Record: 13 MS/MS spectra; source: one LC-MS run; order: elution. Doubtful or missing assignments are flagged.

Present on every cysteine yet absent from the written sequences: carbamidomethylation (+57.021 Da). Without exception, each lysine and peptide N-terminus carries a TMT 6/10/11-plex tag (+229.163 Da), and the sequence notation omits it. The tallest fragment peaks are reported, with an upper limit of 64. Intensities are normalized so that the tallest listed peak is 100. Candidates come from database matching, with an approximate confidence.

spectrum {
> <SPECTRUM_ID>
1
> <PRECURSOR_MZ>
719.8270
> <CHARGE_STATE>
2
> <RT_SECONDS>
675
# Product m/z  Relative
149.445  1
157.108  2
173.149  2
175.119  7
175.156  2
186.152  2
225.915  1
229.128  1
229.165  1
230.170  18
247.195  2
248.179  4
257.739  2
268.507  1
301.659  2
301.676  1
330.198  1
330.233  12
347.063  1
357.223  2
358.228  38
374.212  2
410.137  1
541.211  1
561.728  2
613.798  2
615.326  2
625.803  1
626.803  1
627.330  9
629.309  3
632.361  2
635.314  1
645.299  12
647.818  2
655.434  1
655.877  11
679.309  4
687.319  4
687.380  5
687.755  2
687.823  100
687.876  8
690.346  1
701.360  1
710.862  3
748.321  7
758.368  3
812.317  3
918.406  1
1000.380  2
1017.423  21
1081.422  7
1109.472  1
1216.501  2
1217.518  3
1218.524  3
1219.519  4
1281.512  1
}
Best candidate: QPGDMCM(ox)GAAR
Posterior probability: 98%
Alternative assignments: none
PTMs: oxidation on M7; Error: +2.0 ppm
Assigned peaks: 175.119 [y1]; 374.212 [y4]; 812.317 [y7]; 1081.422 [y10]; 541.211 [y10++]; 358.228 [b1]; 627.330 [b4]; 758.368 [b5]; 918.406 [b6]; 157.108 [y1-H2O]; 229.128 [y2-NH3]; 748.321 [y7-CH4SO]; 1017.423 [y10-CH4SO]; 330.233 [a1]; 687.823 [parent-CH4SO++]; 230.170 [intact tag]

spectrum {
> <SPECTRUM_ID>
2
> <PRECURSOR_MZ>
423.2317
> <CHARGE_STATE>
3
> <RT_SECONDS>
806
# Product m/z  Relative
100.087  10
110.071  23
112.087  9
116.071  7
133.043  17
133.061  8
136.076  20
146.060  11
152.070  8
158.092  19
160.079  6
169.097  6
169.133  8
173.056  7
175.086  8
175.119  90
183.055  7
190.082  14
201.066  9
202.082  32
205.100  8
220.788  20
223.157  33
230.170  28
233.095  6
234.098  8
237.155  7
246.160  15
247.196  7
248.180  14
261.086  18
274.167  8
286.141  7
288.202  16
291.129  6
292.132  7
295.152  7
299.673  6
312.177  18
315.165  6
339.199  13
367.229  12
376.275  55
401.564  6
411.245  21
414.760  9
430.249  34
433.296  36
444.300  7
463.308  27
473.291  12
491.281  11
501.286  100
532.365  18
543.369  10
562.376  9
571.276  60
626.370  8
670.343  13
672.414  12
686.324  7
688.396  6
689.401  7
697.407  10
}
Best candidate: AEAPVCVHR
Posterior probability: 99%
Alternative assignments: none
PTMs: only the fixed ones; Error: +2.1 ppm
Assigned peaks: 175.119 [y1]; 312.177 [y2]; 411.245 [y3]; 571.276 [y4]; 286.141 [y4++]; 670.343 [y5]; 430.249 [b2]; 501.286 [b3]; 697.407 [b5]; 158.092 [y1-NH3]; 295.152 [y2-NH3]; 473.291 [a3]; 110.071 [imm(H)]; 112.087 [imm(R-NH3)]; 133.043 [imm(C(cam))]; 230.170 [intact tag]

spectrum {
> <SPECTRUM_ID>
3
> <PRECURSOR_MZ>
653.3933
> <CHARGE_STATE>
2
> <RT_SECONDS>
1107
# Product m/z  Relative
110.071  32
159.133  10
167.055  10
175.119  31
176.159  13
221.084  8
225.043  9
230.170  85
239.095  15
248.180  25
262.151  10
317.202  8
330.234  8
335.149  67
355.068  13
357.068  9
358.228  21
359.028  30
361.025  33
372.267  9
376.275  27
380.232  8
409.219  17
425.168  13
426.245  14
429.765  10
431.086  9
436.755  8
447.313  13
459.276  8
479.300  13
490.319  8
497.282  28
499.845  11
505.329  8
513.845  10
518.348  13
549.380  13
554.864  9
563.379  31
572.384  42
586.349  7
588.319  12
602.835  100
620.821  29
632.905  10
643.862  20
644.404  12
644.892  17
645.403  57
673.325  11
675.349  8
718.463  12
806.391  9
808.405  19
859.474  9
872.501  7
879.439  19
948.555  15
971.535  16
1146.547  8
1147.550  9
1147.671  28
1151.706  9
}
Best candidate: QTESIAAK
Posterior probability: 90%
Alternative assignments: none
PTMs: only the fixed ones; Error: +1.1 ppm
Assigned peaks: 376.275 [y1]; 447.313 [y2]; 518.348 [y3]; 718.463 [y5]; 948.555 [y7]; 358.228 [b1]; 459.276 [b2]; 588.319 [b3]; 675.349 [b4]; 859.474 [b6]; 330.234 [a1]; 230.170 [intact tag]
Likely interfering peptide: SGTGFEAPPGR (2+), giving 175.119 [y1]; 426.245 [y4]; 497.282 [y5]; 808.405 [b6]; 879.439 [b7]

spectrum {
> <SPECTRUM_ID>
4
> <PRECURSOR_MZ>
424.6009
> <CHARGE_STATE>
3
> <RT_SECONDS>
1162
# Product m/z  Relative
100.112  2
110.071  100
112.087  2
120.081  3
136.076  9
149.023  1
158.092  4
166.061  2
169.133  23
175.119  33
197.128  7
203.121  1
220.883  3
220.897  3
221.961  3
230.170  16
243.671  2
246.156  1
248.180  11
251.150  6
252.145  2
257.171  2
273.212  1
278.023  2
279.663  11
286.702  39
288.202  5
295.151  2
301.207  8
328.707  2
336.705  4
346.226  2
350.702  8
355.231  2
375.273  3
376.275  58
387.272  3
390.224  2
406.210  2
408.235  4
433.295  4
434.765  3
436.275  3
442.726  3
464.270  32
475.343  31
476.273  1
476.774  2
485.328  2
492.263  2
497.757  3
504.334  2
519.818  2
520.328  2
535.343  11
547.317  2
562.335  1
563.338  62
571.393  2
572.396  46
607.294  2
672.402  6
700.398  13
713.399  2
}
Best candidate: AYVHPVK
Posterior probability: 99%
Alternative assignments: none
PTMs: only the fixed ones; Error: +0.4 ppm
Assigned peaks: 376.275 [y1]; 475.343 [y2]; 572.396 [y3]; 286.702 [y3++]; 355.231 [y4++]; 301.207 [b1]; 464.270 [b2]; 563.338 [b3]; 700.398 [b4]; 350.702 [b4++]; 390.224 [b5-H2O++]; 273.212 [a1]; 436.275 [a2]; 535.343 [a3]; 672.402 [a4]; 169.133 [int. PV-CO]; 197.128 [int. PV]; 110.071 [imm(H)]; 136.076 [imm(Y)]; 230.170 [intact tag]

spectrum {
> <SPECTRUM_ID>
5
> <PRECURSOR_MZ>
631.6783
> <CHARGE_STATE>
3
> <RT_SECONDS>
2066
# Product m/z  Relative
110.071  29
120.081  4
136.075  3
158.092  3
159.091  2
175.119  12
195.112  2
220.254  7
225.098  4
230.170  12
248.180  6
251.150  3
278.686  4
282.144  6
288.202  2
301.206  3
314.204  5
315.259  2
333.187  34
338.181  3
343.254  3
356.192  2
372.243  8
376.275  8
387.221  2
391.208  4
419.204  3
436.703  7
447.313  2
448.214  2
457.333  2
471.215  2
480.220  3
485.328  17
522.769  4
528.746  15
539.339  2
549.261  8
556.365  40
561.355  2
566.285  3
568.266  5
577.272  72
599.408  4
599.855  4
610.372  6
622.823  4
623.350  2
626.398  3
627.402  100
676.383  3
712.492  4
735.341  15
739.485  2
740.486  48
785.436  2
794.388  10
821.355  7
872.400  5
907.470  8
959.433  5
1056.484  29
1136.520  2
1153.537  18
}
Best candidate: AAIAALPPSHWTDGTR
Posterior probability: 99%
Alternative assignments: none
PTMs: only the fixed ones; Error: +1.2 ppm
Assigned peaks: 175.119 [y1]; 333.187 [y3]; 448.214 [y4]; 549.261 [y5]; 735.341 [y6]; 872.400 [y7]; 436.703 [y7++]; 959.433 [y8]; 480.220 [y8++]; 1056.484 [y9]; 528.746 [y9++]; 1153.537 [y10]; 577.272 [y10++]; 301.206 [b1]; 372.243 [b2]; 485.328 [b3]; 556.365 [b4]; 627.402 [b5]; 740.486 [b6]; 158.092 [y1-NH3]; 471.215 [y8-H2O++]; 1136.520 [y10-NH3]; 568.266 [y10-H2O++]; 457.333 [a3]; 599.408 [a5]; 712.492 [a6]; 195.112 [int. PP]; 225.098 [int. SH]; 282.144 [int. PPS]; 419.204 [int. PPSH]; 110.071 [imm(H)]; 159.091 [imm(W)]; 230.170 [intact tag]

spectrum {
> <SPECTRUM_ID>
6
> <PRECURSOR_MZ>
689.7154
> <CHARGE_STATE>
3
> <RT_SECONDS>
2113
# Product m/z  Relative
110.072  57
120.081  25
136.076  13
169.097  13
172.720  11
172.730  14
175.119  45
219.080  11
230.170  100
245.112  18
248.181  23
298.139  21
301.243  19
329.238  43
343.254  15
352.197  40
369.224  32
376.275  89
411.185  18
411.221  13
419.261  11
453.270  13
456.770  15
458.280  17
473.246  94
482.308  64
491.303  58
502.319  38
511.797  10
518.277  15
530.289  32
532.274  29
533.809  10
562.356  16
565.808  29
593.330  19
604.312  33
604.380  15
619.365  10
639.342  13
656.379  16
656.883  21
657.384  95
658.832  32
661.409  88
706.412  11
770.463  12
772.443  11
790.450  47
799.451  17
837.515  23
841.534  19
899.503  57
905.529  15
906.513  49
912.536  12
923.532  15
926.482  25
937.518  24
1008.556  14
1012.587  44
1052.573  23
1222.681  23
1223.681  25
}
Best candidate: YYIEGAHVPLM(ox)TAK
Posterior probability: 50%
Alternative assignments: none
Assigned peaks: 376.275 [y1]; 905.529 [y6]; 453.270 [y6++]; 926.482 [b6]; 532.274 [b7++]; 841.534 [y6-CH4SO]; 110.072 [imm(H)]; 136.076 [imm(Y)]; 230.170 [intact tag]

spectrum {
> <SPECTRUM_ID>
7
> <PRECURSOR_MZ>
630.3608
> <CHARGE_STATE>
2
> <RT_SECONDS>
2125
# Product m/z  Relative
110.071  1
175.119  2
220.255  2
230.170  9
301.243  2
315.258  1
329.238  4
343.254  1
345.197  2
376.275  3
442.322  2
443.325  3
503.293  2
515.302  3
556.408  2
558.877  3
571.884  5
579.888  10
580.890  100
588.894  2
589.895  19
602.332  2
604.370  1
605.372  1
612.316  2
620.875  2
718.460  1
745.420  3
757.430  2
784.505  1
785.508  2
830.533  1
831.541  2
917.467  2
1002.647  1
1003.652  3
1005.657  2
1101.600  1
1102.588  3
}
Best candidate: IGDLELSAGR
Posterior probability: 90%
Alternative assignments: none
PTMs: only the fixed ones; Error: -1.1 ppm
Assigned peaks: 175.119 [y1]; 503.293 [y5]; 745.420 [y7]; 917.467 [y9]; 343.254 [b1]; 515.302 [b3]; 757.430 [b5]; 315.258 [a1]; 230.170 [intact tag]

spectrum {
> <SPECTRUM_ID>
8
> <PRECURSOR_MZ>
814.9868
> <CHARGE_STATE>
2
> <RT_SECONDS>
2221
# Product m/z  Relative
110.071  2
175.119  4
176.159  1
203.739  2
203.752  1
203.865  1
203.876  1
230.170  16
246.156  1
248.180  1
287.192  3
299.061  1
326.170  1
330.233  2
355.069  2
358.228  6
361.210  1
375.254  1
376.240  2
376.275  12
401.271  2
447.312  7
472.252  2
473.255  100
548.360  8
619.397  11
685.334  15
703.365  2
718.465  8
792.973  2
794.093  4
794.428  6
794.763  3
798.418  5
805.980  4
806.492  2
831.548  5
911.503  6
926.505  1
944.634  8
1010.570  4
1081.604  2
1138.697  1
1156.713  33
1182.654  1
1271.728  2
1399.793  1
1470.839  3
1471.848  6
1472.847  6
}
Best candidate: GADPDIIVATAK
Posterior probability: 99%
Alternative assignments: none
PTMs: only the fixed ones; Error: +2.4 ppm
Assigned peaks: 376.275 [y1]; 447.312 [y2]; 548.360 [y3]; 619.397 [y4]; 718.465 [y5]; 831.548 [y6]; 944.634 [y7]; 1156.713 [y9]; 1271.728 [y10]; 287.192 [b1]; 358.228 [b2]; 473.255 [b3]; 685.334 [b5]; 798.418 [b6]; 911.503 [b7]; 1010.570 [b8]; 1081.604 [b9]; 1182.654 [b10]; 1138.697 [y9-H2O]; 330.233 [a2]; 805.980 [parent-H2O++]; 326.170 [int. PDI]; 230.170 [intact tag]

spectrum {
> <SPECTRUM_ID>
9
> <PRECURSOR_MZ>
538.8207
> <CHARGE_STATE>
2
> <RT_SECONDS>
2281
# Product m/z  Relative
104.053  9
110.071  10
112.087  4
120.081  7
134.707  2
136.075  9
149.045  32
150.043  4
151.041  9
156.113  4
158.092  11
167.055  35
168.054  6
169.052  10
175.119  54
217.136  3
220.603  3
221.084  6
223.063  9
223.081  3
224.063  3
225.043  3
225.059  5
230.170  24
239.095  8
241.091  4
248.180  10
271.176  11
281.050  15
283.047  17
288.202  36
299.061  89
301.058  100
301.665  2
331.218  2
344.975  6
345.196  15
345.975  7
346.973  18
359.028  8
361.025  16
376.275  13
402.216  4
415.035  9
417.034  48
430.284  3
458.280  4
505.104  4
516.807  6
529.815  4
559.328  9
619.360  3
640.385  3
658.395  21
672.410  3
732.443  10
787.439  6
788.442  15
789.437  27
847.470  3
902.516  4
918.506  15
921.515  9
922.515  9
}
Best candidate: DITVMLR
Posterior probability: 99%
Alternative assignments: none
PTMs: only the fixed ones; Error: +0.5 ppm
Assigned peaks: 175.119 [y1]; 288.202 [y2]; 619.360 [y5]; 732.443 [y6]; 345.196 [b1]; 458.280 [b2]; 559.328 [b3]; 658.395 [b4]; 789.437 [b5]; 902.516 [b6]; 158.092 [y1-NH3]; 271.176 [y2-NH3]; 402.216 [y3-NH3]; 640.385 [b4-H2O]; 430.284 [a2]; 529.815 [parent-H2O++]; 104.053 [imm(M)]; 112.087 [imm(R-NH3)]; 230.170 [intact tag]

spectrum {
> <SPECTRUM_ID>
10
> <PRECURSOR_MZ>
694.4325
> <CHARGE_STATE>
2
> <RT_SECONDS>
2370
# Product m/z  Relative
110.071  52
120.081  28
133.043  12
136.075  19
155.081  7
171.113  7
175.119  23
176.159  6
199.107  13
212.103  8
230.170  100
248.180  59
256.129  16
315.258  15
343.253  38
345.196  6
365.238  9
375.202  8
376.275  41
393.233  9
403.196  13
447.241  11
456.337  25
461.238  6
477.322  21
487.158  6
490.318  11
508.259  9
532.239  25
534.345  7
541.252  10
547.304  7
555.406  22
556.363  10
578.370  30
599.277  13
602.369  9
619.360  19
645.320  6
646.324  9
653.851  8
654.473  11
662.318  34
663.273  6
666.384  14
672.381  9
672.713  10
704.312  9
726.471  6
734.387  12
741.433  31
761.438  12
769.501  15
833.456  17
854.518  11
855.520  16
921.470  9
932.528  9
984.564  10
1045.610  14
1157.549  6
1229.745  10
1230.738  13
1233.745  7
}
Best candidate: LLVVDEGGK
Posterior probability: 99%
Alternative assignments: none
PTMs: only the fixed ones; Error: +1.2 ppm
Assigned peaks: 376.275 [y1]; 490.318 [y3]; 619.360 [y4]; 734.387 [y5]; 833.456 [y6]; 932.528 [y7]; 1045.610 [y8]; 343.253 [b1]; 456.337 [b2]; 555.406 [b3]; 654.473 [b4]; 769.501 [b5]; 315.258 [a1]; 230.170 [intact tag]

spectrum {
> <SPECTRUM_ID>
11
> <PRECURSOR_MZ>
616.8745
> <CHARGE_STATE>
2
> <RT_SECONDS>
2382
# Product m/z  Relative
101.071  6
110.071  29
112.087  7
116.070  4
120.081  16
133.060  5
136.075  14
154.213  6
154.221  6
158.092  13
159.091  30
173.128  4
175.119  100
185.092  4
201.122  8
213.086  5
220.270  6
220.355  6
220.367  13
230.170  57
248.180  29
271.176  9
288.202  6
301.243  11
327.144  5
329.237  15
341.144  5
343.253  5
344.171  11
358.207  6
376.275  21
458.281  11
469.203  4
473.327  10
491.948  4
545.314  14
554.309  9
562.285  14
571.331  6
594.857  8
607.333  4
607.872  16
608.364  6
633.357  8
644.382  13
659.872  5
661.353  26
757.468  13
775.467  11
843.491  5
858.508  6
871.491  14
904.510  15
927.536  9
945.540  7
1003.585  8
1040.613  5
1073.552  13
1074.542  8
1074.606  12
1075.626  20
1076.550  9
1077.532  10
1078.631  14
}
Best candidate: VESVLTSIR
Posterior probability: 99%
Alternative assignments: none
PTMs: only the fixed ones; Error: +0.5 ppm
Assigned peaks: 175.119 [y1]; 288.202 [y2]; 775.467 [y7]; 904.510 [y8]; 329.237 [b1]; 458.281 [b2]; 545.314 [b3]; 644.382 [b4]; 757.468 [b5]; 858.508 [b6]; 945.540 [b7]; 158.092 [y1-NH3]; 271.176 [y2-NH3]; 358.207 [y3-NH3]; 927.536 [b7-H2O]; 1040.613 [b8-H2O]; 301.243 [a1]; 607.872 [parent-H2O++]; 608.364 [parent-NH3++]; 112.087 [imm(R-NH3)]; 230.170 [intact tag]

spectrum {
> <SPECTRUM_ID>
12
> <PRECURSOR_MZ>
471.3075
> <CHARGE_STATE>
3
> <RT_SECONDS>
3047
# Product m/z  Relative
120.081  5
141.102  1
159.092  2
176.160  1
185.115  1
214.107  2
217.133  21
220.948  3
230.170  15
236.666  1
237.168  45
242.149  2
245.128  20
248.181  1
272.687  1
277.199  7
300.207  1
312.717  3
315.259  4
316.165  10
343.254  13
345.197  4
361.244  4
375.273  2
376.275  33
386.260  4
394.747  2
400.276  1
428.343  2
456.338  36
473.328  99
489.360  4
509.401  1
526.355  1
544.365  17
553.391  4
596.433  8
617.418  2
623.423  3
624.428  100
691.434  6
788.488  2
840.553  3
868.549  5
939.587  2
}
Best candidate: LLPAPFAPK
Posterior probability: 99%
Alternative assignments: none
PTMs: only the fixed ones; Error: +0.2 ppm
Assigned peaks: 376.275 [y1]; 473.328 [y2]; 237.168 [y2++]; 544.365 [y3]; 272.687 [y3++]; 691.434 [y4]; 788.488 [y5]; 394.747 [y5++]; 343.254 [b1]; 456.338 [b2]; 553.391 [b3]; 624.428 [b4]; 868.549 [b6]; 939.587 [b7]; 526.355 [y3-H2O]; 315.259 [a1]; 428.343 [a2]; 596.433 [a4]; 840.553 [a6]; 217.133 [int. PF-CO]; 245.128 [int. PF]; 316.165 [int. APF]; 120.081 [imm(F)]; 230.170 [intact tag]

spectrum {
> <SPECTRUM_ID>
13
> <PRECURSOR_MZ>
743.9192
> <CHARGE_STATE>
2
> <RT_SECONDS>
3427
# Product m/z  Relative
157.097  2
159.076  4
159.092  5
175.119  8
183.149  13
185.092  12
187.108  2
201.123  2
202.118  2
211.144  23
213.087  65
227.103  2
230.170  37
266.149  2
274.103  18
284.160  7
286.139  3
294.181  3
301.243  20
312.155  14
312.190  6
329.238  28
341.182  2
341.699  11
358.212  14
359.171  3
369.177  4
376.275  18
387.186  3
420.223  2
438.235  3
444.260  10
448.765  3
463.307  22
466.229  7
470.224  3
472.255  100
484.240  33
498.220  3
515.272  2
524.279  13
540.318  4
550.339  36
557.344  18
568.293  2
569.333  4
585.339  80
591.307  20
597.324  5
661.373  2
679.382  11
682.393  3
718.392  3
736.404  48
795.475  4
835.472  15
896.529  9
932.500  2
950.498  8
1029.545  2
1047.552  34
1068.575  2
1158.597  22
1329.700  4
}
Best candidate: VPEILDWMVR
Posterior probability: 90%
Alternative assignments: none
PTMs: only the fixed ones; Error: +1.5 ppm
Assigned peaks: 175.119 [y1]; 591.307 [y4]; 932.500 [y7]; 1158.597 [y9]; 329.238 [b1]; 896.529 [b6]; 301.243 [a1]; 159.092 [imm(W)]; 230.170 [intact tag]

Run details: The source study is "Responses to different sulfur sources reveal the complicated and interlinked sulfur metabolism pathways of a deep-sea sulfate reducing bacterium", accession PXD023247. Organism of origin: Oceanidesulfovibrio marinus. Conditions of this sample: run type: fraction series; strain: CS1; material: cells. The peptides come from proteins digested with trypsin. Fragment spectra were generated by HCD and measured on Q Exactive Plus.